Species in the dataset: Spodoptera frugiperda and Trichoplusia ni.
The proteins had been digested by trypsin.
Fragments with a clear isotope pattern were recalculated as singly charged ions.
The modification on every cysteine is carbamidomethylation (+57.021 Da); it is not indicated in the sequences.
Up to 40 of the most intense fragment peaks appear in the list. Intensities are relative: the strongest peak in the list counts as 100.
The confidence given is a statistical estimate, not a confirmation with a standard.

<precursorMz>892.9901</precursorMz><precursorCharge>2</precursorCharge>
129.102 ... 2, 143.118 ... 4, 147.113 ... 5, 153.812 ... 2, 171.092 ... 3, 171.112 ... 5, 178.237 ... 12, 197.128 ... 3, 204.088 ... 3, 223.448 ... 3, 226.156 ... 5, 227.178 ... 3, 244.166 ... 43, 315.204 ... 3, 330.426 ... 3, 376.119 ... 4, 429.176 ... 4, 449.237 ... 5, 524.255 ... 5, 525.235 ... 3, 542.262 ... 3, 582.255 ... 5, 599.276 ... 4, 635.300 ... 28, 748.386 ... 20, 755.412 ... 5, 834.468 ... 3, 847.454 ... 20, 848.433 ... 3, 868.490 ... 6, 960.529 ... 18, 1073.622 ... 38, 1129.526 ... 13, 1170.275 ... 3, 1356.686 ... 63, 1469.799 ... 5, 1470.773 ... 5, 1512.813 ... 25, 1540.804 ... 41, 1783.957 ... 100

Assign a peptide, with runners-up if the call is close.
1. AVADNQILIVIGETGSGK (secure, 99%)

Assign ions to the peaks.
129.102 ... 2 [y1-H2O], 143.118 ... 4 [a2], 147.113 ... 5 [y1], 153.812 ... 2 [none], 171.092 ... 3 [none], 171.112 ... 5 [b2], 178.237 ... 12 [none], 197.128 ... 3 [none], 204.088 ... 3 [none], 223.448 ... 3 [none], 226.156 ... 5 [none], 227.178 ... 3 [none], 244.166 ... 43 [none], 315.204 ... 3 [none], 330.426 ... 3 [none], 376.119 ... 4 [none], 429.176 ... 4 [internal ADNQ], 449.237 ... 5 [y5], 524.255 ... 5 [none], 525.235 ... 3 [none], 542.262 ... 3 [none], 582.255 ... 5 [b6-NH3], 599.276 ... 4 [b6], 635.300 ... 28 [y7], 748.386 ... 20 [y8], 755.412 ... 5 [none], 834.468 ... 3 [none], 847.454 ... 20 [y9], 848.433 ... 3 [none], 868.490 ... 6 [none], 960.529 ... 18 [y10], 1073.622 ... 38 [y11], 1129.526 ... 13 [none], 1170.275 ... 3 [none], 1356.686 ... 63 [none], 1469.799 ... 5 [none], 1470.773 ... 5 [none], 1512.813 ... 25 [none], 1540.804 ... 41 [none], 1783.957 ... 100 [none]

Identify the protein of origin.
SFRICE_000837 (SFRICE_000837, A0A2H1VKX4, Spodoptera frugiperda), residues 618 to 635 (not unique: other genes encoding it, 2).

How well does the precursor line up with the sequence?
The m/z calculates to 892.9913, so the error is -1.3 ppm.